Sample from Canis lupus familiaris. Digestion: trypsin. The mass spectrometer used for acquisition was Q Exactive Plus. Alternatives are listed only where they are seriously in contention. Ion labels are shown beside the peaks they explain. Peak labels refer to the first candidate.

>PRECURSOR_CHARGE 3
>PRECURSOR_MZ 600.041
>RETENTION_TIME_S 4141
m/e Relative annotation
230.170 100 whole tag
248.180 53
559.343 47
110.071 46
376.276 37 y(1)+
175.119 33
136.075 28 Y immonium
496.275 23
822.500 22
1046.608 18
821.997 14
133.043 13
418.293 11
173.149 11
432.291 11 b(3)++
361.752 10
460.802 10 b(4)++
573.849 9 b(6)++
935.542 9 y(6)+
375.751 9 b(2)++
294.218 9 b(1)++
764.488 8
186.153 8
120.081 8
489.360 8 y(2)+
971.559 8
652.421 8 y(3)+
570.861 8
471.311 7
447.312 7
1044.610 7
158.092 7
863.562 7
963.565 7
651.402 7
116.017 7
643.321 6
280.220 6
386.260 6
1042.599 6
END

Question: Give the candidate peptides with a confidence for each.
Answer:
- (+229.16)-K(+229.16)YLGPEYLK(+229.16) [very strong]